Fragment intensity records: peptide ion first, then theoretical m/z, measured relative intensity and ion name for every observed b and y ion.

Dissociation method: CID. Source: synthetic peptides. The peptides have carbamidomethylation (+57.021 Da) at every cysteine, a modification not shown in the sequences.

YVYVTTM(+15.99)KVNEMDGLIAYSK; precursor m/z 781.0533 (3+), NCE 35
234.145 ... 316 y2
263.139 ... 1548 b2
291.168 ... 88 y5++
376.221 ... 250 y7++
397.208 ... 1628 y3
426.202 ... 2810 b3
468.245 ... 2063 y4
499.255 ... 496 y9++
525.271 ... 2157 b4
551.286 ... 779 b9++
563.776 ... 605 y10++
581.329 ... 2622 y5
608.308 ... 1592 b10++
626.318 ... 895 b5
670.332 ... 687 y12++
672.829 ... 3804 b11++
727.366 ... 1274 b6
734.379 ... 1115 y13++
738.349 ... 2878 b12++
751.435 ... 3511 y7
795.863 ... 850 b13++
866.462 ... 3855 y8
874.401 ... 743 b7
880.915 ... 2119 b15++
908.945 ... 10000 y16++
937.457 ... 1832 b16++
972.976 ... 2751 b17++
997.502 ... 3032 y9
1002.496 ... 562 b8
1054.508 ... 1608 b18++
1089.545 ... 565 y19++
1101.565 ... 1350 b9
1126.545 ... 1294 y10
1215.608 ... 494 b10
1240.588 ... 1367 y11
1339.656 ... 77 y12
1344.650 ... 268 b11
1475.691 ... 63 b12

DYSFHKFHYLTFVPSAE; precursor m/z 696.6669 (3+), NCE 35
219.098 ... 90 y2
279.098 ... 11 b2
306.130 ... 62 y3
366.130 ... 7 b3
403.182 ... 1873 y4
463.214 ... 7 b7++
502.251 ... 84 y5
513.198 ... 12 b4
531.743 ... 18 b8++
582.290 ... 26 y10++
649.319 ... 45 y6
650.257 ... 29 b5
655.824 ... 28 y11++
669.817 ... 147 b10++
720.341 ... 58 b11++
750.367 ... 21 y7
778.352 ... 4 b6
788.401 ... 18 y13++
793.875 ... 336 b12++
843.409 ... 10000 b13++
861.936 ... 17 y14++
863.451 ... 18 y8
891.936 ... 248 b14++
905.452 ... 42 y15++
935.452 ... 1257 b15++
970.970 ... 2842 b16++
1026.514 ... 14 y9
1062.479 ... 7 b8
1163.573 ... 3 y10
1225.542 ... 3 b9
1586.743 ... 1 b12
1685.811 ... 1 b13

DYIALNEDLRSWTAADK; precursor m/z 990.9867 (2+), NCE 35
279.098 ... 174 b2
333.177 ... 1511 y3
392.182 ... 2573 b3
404.214 ... 1729 y4
463.219 ... 1915 b4
505.262 ... 2197 y5
524.283 ... 665 y9++
576.303 ... 1338 b5
602.304 ... 1622 b10++
646.318 ... 851 y11++
690.346 ... 1493 b6
691.341 ... 1677 y6
703.339 ... 1865 y12++
738.859 ... 1173 b12++
759.881 ... 3328 y13++
778.373 ... 3936 y7
789.383 ... 1422 b13++
795.400 ... 6646 y14++
819.388 ... 1866 b7
824.902 ... 1521 b14++
851.942 ... 4177 y15++
860.420 ... 4531 b15++
933.473 ... 10000 y16++
934.415 ... 7676 b8
934.474 ... 7676 y8
1047.499 ... 7563 b9
1047.558 ... 7563 y9
1162.585 ... 2676 y10
1203.600 ... 3704 b10
1290.632 ... 1270 b11
1291.628 ... 1294 y11
1405.671 ... 4470 y12
1476.712 ... 2693 b12
1518.755 ... 2593 y13
1577.759 ... 2191 b13
1589.792 ... 3320 y14
1648.797 ... 2102 b14
1702.876 ... 980 y15
1719.834 ... 1993 b15
1834.861 ... 4011 b16

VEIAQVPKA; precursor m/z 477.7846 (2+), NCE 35
207.639 ... 8 y4++
218.150 ... 388 y2
229.118 ... 5386 b2
271.668 ... 12 y5++
307.187 ... 35 y6++
315.203 ... 3809 y3
342.202 ... 1318 b3
363.729 ... 836 y7++
413.239 ... 912 b4
414.271 ... 1567 y4
428.250 ... 268 y8++
433.261 ... 2764 b8++
541.298 ... 1168 b5
542.330 ... 1564 y5
613.367 ... 3149 y6
640.366 ... 2554 b6
726.451 ... 10000 y7
737.419 ... 360 b7
855.493 ... 471 y8
865.514 ... 87 b8

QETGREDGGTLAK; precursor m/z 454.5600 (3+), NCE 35
147.113 ... 410 y1
166.121 ... 125 y3++
218.150 ... 402 y2
245.155 ... 140 y5++
258.108 ... 455 b2
286.643 ... 154 b5++
331.179 ... 1415 y7++
331.234 ... 1415 y3
351.164 ... 918 b6++
359.156 ... 308 b3
395.701 ... 771 y8++
408.678 ... 3140 b7++
416.178 ... 537 b4
437.188 ... 2861 b8++
473.751 ... 3518 y9++
489.303 ... 808 y5
502.262 ... 10000 y10++
516.223 ... 726 b10++
546.325 ... 6235 y6
552.786 ... 5718 y11++
572.279 ... 1049 b5
572.765 ... 1049 b11++
608.284 ... 825 b12++
617.307 ... 661 y12++
661.352 ... 1285 y7
701.321 ... 72 b6
790.394 ... 298 y8
816.348 ... 64 b7
873.370 ... 13 b8
1003.517 ... 45 y10

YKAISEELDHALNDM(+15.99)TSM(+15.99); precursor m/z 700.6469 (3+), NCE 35
253.085 ... 1481 y2
282.163 ... 65 b5++
292.166 ... 820 b2
354.133 ... 961 y3
363.203 ... 67 b3
476.287 ... 468 b4
501.168 ... 738 y4
525.261 ... 539 b9++
526.213 ... 503 y9++
563.319 ... 462 b5
583.726 ... 882 y10++
593.791 ... 408 b10++
616.195 ... 1705 y5
629.309 ... 941 b11++
640.268 ... 1106 y11++
685.851 ... 4387 b12++
692.361 ... 3386 b6
704.790 ... 17 y12++
730.238 ... 1570 y6
742.873 ... 3298 b13++
769.311 ... 185 y13++
800.386 ... 1946 b14++
812.827 ... 528 y14++
821.404 ... 127 b7
843.322 ... 192 y7
869.369 ... 403 y15++
904.888 ... 322 y16++
914.359 ... 177 y8
924.428 ... 10000 b16++
934.488 ... 231 b8
968.935 ... 6699 y17++
1049.515 ... 299 b9
1051.418 ... 221 y9
1166.445 ... 37 y10
1257.611 ... 48 b11
1370.695 ... 37 b12

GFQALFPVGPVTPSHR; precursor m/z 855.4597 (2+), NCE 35
312.178 ... 50 y2
333.156 ... 226 b3
399.210 ... 37 y3
404.193 ... 490 b4
425.730 ... 47 y8++
475.264 ... 38 y9++
496.263 ... 815 y4
517.277 ... 755 b5
523.791 ... 317 y10++
597.310 ... 1057 y5
597.325 ... 1057 y11++
653.867 ... 105 y12++
664.345 ... 1415 b6
689.385 ... 218 y13++
696.379 ... 105 y6
753.415 ... 199 y14++
761.398 ... 96 b7
768.404 ... 33 b15++
793.432 ... 968 y7
826.949 ... 124 y15++
850.453 ... 153 y8
860.466 ... 40 b8
917.488 ... 327 b9
949.521 ... 280 y9
1014.541 ... 20 b10
1046.574 ... 10000 y10
1113.609 ... 300 b11
1193.643 ... 3040 y11
1214.657 ... 426 b12
1306.727 ... 403 y12
1311.710 ... 17 b13
1377.764 ... 167 y13
1398.742 ... 34 b14
1505.822 ... 7 y14
1535.801 ... 161 b15

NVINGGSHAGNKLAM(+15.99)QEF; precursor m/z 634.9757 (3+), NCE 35
214.119 ... 501 b2
295.129 ... 79 y2
327.203 ... 332 b3
390.193 ... 25 b8++
423.187 ... 123 y3
441.246 ... 105 b4
454.223 ... 50 b10++
498.267 ... 82 b5
511.244 ... 53 b11++
527.255 ... 86 y9++
555.289 ... 57 b6
562.774 ... 62 y10++
570.223 ... 732 y4
575.292 ... 227 b12++
641.260 ... 56 y5
642.321 ... 50 b7
667.352 ... 325 b14++
674.819 ... 27 y12++
703.330 ... 121 y13++
731.841 ... 303 y14++
740.870 ... 416 b15++
754.344 ... 132 y6
779.379 ... 151 b8
788.862 ... 2600 y15++
804.899 ... 561 b16++
845.404 ... 10000 y16++
850.417 ... 94 b9
869.420 ... 3486 b17++
882.439 ... 35 y7
894.939 ... 59 y17++
907.438 ... 2 b10
996.482 ... 47 y8
1021.481 ... 17 b11
1053.503 ... 33 y9
1124.541 ... 8 y10
1149.576 ... 3 b12
1261.599 ... 4 y11

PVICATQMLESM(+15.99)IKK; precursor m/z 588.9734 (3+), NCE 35
194.650 ... 100 y3++
197.128 ... 693 b2
268.167 ... 15 y4++
275.208 ... 139 y2
310.213 ... 181 b3
311.683 ... 173 y5++
376.205 ... 215 y6++
388.292 ... 81 y3
432.747 ... 179 y7++
470.243 ... 163 b4
498.267 ... 277 y8++
535.327 ... 196 y4
541.280 ... 184 b5
562.296 ... 301 y9++
612.820 ... 226 y10++
622.359 ... 356 y5
642.328 ... 125 b6
648.339 ... 538 y11++
728.354 ... 2947 y12++
751.402 ... 1004 y6
770.387 ... 549 b7
784.896 ... 10000 y13++
809.904 ... 446 b14++
834.430 ... 1451 y14++
864.486 ... 642 y7
901.427 ... 535 b8
995.526 ... 188 y8
1014.511 ... 103 b9
1123.585 ... 41 y9
1143.554 ... 94 b10
1224.633 ... 28 y10
1295.670 ... 36 y11
1377.621 ... 9 b12
1490.705 ... 38 b13

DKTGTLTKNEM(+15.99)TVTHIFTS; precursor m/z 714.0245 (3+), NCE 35
201.603 ... 13 b4++
207.098 ... 245 y2
244.129 ... 982 b2
252.127 ... 136 b5++
345.177 ... 542 b3
353.182 ... 297 y6++
354.166 ... 834 y3
359.193 ... 639 b7++
402.198 ... 377 b4
423.240 ... 309 b8++
453.240 ... 440 y8++
467.250 ... 624 y4
480.261 ... 487 b9++
503.246 ... 1071 b5
591.279 ... 1372 y10++
604.309 ... 3674 y5
616.330 ... 800 b6
618.300 ... 2494 b11++
648.300 ... 2078 y11++
705.357 ... 6013 y6
712.348 ... 17 y12++
717.378 ... 518 b7
718.359 ... 421 b13++
762.872 ... 1222 y13++
768.882 ... 675 b14++
804.425 ... 1514 y7
819.414 ... 1828 y14++
837.412 ... 8865 b15++
845.473 ... 2800 b8
869.938 ... 1097 y15++
893.954 ... 10000 b16++
898.448 ... 4985 y16++
905.473 ... 2100 y8
948.972 ... 9499 y17++
959.516 ... 954 b9
967.488 ... 7163 b17++
1013.020 ... 428 y18++
1018.012 ... 2262 b18++
1052.508 ... 493 y9
1088.558 ... 423 b10
1181.551 ... 287 y10
1235.594 ... 88 b11
1295.594 ... 89 y11
1336.641 ... 43 b12
1524.736 ... 80 y13
1536.757 ... 71 b14

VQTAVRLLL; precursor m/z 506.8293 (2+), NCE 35
228.134 ... 3962 b2
245.186 ... 978 y2
307.223 ... 12 y5++
328.198 ... 138 b6++
329.182 ... 983 b3
358.270 ... 262 y3
384.740 ... 1405 b7++
393.266 ... 238 y7++
400.219 ... 569 b4
441.282 ... 7222 b8++
457.295 ... 864 y8++
499.287 ... 430 b5
514.371 ... 1392 y4
613.440 ... 1627 y5
655.389 ... 645 b6
684.477 ... 2040 y6
768.473 ... 2124 b7
785.524 ... 10000 y7
881.557 ... 922 b8
913.583 ... 41 y8

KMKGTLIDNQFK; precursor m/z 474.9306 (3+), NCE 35
147.113 ... 244 y1
223.133 ... 17 b4++
260.143 ... 383 b2
268.645 ... 66 y4++
273.657 ... 42 b5++
294.181 ... 565 y2
326.158 ... 381 y5++
330.199 ... 874 b6++
382.701 ... 2207 y6++
386.741 ... 1199 b7++
388.238 ... 194 b3
422.240 ... 523 y3
439.243 ... 452 y7++
444.255 ... 1654 b8++
445.259 ... 212 b4
501.276 ... 330 b9++
518.277 ... 105 y9++
536.283 ... 2710 y4
546.307 ... 542 b5
565.305 ... 398 b10++
582.325 ... 1136 y10++
638.840 ... 1534 b11++
647.845 ... 5732 y11++
651.310 ... 10000 y5
659.391 ... 1323 b6
764.394 ... 2898 y6
772.475 ... 116 b7
877.478 ... 144 y7
887.502 ... 55 b8
978.525 ... 16 y8
1001.545 ... 23 b9
1035.547 ... 108 y9
1129.603 ... 18 b10
1163.642 ... 4 y10

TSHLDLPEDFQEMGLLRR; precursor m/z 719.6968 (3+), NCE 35
220.119 ... 24 b4++
279.198 ... 32 y4++
326.146 ... 947 b3
331.220 ... 56 y2
334.174 ... 9 b6++
373.229 ... 341 y6++
382.701 ... 19 b7++
439.230 ... 565 b4
444.304 ... 104 y3
447.222 ... 78 b8++
554.257 ... 598 b5
557.388 ... 115 y4
575.313 ... 1743 y9++
578.269 ... 81 b10++
614.410 ... 239 y5
632.827 ... 463 y10++
642.299 ... 162 b11++
667.341 ... 1071 b6
697.348 ... 259 y11++
745.450 ... 160 y6
745.875 ... 4365 y12++
764.394 ... 113 b7
772.340 ... 103 b13++
802.417 ... 4431 y13++
857.393 ... 122 b15++
859.930 ... 10000 y14++
874.493 ... 92 y7
893.436 ... 169 b8
913.935 ... 97 b16++
916.472 ... 7463 y15++
985.002 ... 706 y16++
991.986 ... 253 b17++
1002.551 ... 26 y8
1008.463 ... 393 b9
1149.620 ... 86 y9
1155.532 ... 60 b10
1264.647 ... 52 y10
1283.590 ... 24 b11
1412.633 ... 29 b12
1543.673 ... 10 b13

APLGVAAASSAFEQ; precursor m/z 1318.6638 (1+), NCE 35
423.187 ... 65 y3
438.271 ... 784 b5
494.225 ... 86 y4
509.308 ... 1729 b6
580.345 ... 2896 b7
581.257 ... 83 y5
651.382 ... 2957 b8
668.289 ... 282 y6
738.414 ... 1129 b9
739.326 ... 391 y7
810.363 ... 591 y8
825.446 ... 1548 b10
881.400 ... 631 y9
896.484 ... 3308 b11
980.468 ... 306 y10
1037.490 ... 591 y11
1043.552 ... 4827 b12
1150.574 ... 388 y12
1172.595 ... 10000 b13
1247.627 ... 649 y13